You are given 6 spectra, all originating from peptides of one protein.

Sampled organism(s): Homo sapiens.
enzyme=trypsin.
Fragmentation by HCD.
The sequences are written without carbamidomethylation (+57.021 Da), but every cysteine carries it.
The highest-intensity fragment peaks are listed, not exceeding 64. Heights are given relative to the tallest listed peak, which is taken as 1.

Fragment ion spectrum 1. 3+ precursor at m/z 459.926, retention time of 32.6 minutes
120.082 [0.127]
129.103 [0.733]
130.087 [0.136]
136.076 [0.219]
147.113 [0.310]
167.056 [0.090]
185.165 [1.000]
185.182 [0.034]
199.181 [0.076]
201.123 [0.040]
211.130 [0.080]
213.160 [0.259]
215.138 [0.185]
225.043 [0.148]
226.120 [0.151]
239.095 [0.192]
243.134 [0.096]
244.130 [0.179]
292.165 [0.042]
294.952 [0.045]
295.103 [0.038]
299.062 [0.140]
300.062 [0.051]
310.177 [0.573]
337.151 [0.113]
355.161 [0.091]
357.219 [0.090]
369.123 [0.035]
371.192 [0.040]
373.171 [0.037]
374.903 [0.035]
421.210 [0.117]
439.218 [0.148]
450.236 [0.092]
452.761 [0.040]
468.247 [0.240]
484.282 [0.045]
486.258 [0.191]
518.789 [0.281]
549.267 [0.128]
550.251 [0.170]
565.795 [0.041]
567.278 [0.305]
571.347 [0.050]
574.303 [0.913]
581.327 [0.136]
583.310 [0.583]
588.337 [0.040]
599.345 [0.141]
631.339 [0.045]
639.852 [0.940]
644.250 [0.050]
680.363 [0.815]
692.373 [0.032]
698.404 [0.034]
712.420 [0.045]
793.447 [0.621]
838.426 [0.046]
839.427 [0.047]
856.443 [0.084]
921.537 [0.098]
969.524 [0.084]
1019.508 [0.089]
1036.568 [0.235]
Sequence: VLEDKIIQEYK
Probability correct: 99%
Could also be: none close
Assignments: 129.103 = y1-H2O, 130.087 = y1-NH3, 136.076 = immonium Y, 147.113 = y1, 185.165 = a2, 213.160 = b2, 215.138 = int(LE-CO), 243.134 = int(LE), 244.130 = int(DK), 292.165 = y2-H2O, 310.177 = y2, 355.161 = int(EDK-H2O), 371.192 = int(IQE), 373.171 = int(EDK), 421.210 = y3-H2O, 439.218 = y3, 452.761 = y7-NH3^2, 486.258 = int(LEDK), 518.789 = y8^2, 549.267 = y4-H2O, 550.251 = y4-NH3, 567.278 = y4, 574.303 = y9-H2O^2, 583.310 = y9^2, 631.339 = y10-NH3^2, 639.852 = y10^2, 680.363 = y5, 698.404 = b6, 793.447 = y6, 921.537 = y7, 1036.568 = y8

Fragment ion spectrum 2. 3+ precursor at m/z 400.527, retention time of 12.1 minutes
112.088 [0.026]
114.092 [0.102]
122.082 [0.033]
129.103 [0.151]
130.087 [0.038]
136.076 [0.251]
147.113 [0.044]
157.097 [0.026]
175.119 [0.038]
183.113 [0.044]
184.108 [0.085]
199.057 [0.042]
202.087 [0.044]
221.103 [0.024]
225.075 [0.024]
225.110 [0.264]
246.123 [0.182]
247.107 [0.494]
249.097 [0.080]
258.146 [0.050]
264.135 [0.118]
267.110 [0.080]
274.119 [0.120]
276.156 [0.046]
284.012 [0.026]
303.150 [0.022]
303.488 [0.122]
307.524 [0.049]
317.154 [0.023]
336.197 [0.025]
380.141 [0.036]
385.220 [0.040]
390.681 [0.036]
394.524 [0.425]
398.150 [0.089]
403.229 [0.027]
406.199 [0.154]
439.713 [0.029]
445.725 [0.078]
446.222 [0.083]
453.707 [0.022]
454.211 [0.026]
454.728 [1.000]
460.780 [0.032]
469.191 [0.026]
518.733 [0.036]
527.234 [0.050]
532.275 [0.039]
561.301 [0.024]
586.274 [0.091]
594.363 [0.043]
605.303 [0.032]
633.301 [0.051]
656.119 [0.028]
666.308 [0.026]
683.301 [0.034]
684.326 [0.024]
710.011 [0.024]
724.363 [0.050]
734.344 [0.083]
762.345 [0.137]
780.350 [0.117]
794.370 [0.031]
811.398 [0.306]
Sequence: QYPSYREEK
Probability correct: 99%
Could also be: none close
Assignments: 112.088 = immonium R-NH3, 129.103 = y1-H2O, 130.087 = y1-NH3, 136.076 = immonium Y, 147.113 = y1, 258.146 = y2-H2O, 264.135 = a2, 274.119 = b2-H2O, 276.156 = y2, 303.488 = y7^3, 394.524 = parent-H2O^3, 406.199 = y6^2, 445.725 = y7-H2O^2, 453.707 = b7-H2O^2, 454.211 = b7-H2O^2 13C, 454.728 = y7^2, 527.234 = b8^2, 561.301 = y4, 633.301 = int(PSYRE), 724.363 = y5, 762.345 = int(PSYREE), 794.370 = y6-NH3, 811.398 = y6

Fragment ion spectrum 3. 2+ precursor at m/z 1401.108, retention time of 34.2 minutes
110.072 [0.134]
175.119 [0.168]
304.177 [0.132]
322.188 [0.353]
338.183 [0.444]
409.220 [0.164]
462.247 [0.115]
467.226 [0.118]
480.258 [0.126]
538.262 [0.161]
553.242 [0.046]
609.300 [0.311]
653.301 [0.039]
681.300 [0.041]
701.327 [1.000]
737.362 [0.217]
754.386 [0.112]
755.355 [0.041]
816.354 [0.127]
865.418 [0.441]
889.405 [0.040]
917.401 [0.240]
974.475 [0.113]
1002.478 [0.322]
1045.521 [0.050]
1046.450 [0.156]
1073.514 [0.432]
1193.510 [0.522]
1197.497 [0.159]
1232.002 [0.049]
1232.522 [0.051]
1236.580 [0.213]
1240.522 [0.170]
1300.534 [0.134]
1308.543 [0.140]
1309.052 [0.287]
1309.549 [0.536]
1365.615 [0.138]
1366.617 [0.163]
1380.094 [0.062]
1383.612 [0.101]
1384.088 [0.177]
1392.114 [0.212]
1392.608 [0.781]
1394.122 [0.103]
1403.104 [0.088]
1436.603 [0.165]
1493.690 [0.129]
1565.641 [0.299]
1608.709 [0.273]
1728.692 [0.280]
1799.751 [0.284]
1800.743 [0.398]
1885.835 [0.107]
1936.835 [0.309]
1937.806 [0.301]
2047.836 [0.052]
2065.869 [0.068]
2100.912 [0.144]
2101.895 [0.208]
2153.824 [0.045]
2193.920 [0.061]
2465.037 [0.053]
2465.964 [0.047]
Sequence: AIHSAEQQHAYEQDFETDYAEYR
Probability correct: 99%
Could also be: none close
Assignments: 110.072 = immonium H, 175.119 = y1, 304.177 = b3-H2O, 322.188 = b3, 338.183 = y2, 409.220 = b4, 462.247 = b5-H2O, 467.226 = y3, 480.258 = b5, 538.262 = y4, 609.300 = b6, 701.327 = y5, 737.362 = b7, 816.354 = y6, 865.418 = b8, 917.401 = y7, 1002.478 = b9, 1045.521 = a10, 1046.450 = y8, 1073.514 = b10, 1193.510 = y9, 1232.002 = y20-NH3^2, 1232.522 = b21^2, 1236.580 = b11, 1240.522 = y20^2, 1300.534 = y21-NH3^2, 1308.543 = y10, 1309.052 = y21^2, 1309.549 = y21^2 13C, 1365.615 = b12, 1366.617 = b12 13C, 1392.114 = parent-H2O^2, 1392.608 = parent-NH3^2, 1436.603 = y11, 1493.690 = b13, 1565.641 = y12, 1608.709 = b14, 1728.692 = y13, 1799.751 = y14, 1800.743 = y14 13C, 2047.836 = y16-NH3, 2100.912 = b18

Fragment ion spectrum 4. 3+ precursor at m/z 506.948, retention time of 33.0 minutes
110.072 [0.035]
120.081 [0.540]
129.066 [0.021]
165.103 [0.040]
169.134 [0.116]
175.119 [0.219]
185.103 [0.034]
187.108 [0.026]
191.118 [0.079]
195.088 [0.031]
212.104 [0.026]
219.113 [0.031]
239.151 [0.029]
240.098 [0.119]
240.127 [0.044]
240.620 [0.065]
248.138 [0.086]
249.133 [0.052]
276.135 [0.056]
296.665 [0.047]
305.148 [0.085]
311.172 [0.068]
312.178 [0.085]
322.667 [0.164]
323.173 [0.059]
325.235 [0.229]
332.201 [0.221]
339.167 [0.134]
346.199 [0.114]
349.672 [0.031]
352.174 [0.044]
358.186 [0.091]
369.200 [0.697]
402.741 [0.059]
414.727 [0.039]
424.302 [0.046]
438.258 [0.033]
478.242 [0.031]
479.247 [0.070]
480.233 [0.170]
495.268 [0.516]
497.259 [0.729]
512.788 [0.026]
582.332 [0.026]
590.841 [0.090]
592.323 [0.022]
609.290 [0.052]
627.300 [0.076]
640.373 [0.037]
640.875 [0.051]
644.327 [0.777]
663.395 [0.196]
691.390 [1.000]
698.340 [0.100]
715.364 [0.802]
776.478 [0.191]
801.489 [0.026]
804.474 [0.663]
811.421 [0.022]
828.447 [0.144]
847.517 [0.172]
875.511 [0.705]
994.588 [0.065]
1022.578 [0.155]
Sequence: [-17.0265]-QQVRPVIAFQGHR
Probability correct: 99%
Could also be: none close
Assignments: 110.072 = immonium H, 120.081 = immonium F, 175.119 = y1, 185.103 = y3^2, 191.118 = int(AF-CO), 195.088 = int(GH), 212.104 = a2, 219.113 = int(AF), 240.098 = b2, 240.620 = y4-NH3^2, 248.138 = b4^2, 249.133 = y4^2, 276.135 = int(FQ), 296.665 = b5^2, 311.172 = a3, 312.178 = y2, 322.667 = y5^2, 339.167 = b3, 346.199 = b6^2, 349.672 = y6-NH3^2, 352.174 = y3-NH3, 358.186 = y6^2, 369.200 = y3, 402.741 = b7^2, 414.727 = y7^2, 438.258 = b8^2, 478.242 = b4-NH3, 479.247 = y4-H2O, 480.233 = y4-NH3, 495.268 = b4, 497.259 = y4, 512.788 = y9^2, 582.332 = y10-NH3^2, 590.841 = y10^2, 592.323 = b5, 627.300 = y5-NH3, 640.373 = y11^2, 640.875 = y11^2 13C, 644.327 = y5, 663.395 = a6, 691.390 = b6, 698.340 = y6-NH3, 715.364 = y6, 776.478 = a7, 804.474 = b7, 811.421 = y7-NH3, 828.447 = y7, 847.517 = a8, 875.511 = b8, 994.588 = a9, 1022.578 = b9

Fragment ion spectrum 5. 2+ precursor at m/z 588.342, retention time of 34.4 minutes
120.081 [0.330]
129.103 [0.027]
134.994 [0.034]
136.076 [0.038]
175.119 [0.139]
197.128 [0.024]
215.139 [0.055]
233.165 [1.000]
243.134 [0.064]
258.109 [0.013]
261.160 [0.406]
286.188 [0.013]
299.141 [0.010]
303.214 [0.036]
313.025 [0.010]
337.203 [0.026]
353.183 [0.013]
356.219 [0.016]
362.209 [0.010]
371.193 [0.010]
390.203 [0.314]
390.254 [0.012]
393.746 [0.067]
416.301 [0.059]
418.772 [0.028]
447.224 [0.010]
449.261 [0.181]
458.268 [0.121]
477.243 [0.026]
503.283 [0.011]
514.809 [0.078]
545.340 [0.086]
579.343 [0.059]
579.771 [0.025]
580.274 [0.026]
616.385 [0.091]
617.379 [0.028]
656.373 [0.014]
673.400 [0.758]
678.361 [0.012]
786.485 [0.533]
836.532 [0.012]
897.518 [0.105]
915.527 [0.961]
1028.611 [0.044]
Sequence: FIELGAEIKR
Probability correct: 99%
Could also be: none close
Assignments: 120.081 = immonium F, 175.119 = y1, 215.139 = int(IE-CO), 233.165 = a2, 243.134 = int(IE), 258.109 = int(GAE), 261.160 = b2, 286.188 = y2-NH3, 303.214 = y2, 337.203 = y6^2, 356.219 = int(IEL), 362.209 = a3, 371.193 = int(ELGA), 390.203 = b3, 393.746 = y7^2, 416.301 = y3, 449.261 = y8-H2O^2, 458.268 = y8^2, 503.283 = b4, 514.809 = y9^2, 545.340 = y4, 579.343 = parent-H2O^2, 656.373 = y6-NH3, 673.400 = y6, 786.485 = y7, 897.518 = y8-H2O, 915.527 = y8, 1028.611 = y9

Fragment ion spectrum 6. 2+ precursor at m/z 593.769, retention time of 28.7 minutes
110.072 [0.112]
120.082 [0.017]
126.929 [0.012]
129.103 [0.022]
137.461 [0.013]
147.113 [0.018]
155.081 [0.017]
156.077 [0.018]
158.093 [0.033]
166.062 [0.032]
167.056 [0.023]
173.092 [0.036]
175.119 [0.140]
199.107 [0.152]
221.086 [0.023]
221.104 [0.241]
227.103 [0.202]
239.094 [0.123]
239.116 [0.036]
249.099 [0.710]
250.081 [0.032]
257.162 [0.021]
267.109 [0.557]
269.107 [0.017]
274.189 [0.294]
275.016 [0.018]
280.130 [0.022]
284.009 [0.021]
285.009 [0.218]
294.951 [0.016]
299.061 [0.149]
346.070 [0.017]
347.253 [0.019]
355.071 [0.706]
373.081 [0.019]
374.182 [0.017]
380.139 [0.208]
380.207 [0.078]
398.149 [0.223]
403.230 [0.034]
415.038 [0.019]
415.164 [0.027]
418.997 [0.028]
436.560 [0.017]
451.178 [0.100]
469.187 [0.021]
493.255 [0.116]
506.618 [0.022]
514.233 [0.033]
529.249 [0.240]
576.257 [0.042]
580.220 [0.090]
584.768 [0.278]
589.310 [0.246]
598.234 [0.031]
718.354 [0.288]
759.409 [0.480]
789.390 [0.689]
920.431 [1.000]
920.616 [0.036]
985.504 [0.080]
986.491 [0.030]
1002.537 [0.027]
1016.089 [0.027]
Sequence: EHMAQ[+0.9840]WEVR
Probability correct: 99%
Could also be: none close
Assignments: 110.072 = immonium H, 158.093 = y1-NH3, 175.119 = y1, 239.116 = a2, 249.099 = b2-H2O, 257.162 = y2-NH3, 267.109 = b2, 269.107 = int(HM), 274.189 = y2, 380.139 = b3-H2O, 398.149 = b3, 403.230 = y3, 451.178 = b4-H2O, 469.187 = b4, 529.249 = y8^2, 580.220 = b5-H2O, 584.768 = parent-H2O^2, 589.310 = y4, 598.234 = b5, 718.354 = y5, 789.390 = y6, 920.431 = y7

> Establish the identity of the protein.
RNA polymerase II elongation factor ELL3 (ELL3, Q9HB65).

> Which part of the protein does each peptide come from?
QQVRPVIAFQGHR (43-55), EHMAQWEVR (182-190), AIHSAEQQHAYEQDFETDYAEYR (293-315), FIELGAEIKR (328-337), VLEDKIIQEYK (347-357), QYPSYREEK (362-370).

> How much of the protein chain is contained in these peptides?
In residues: 75 of 397, or 19%.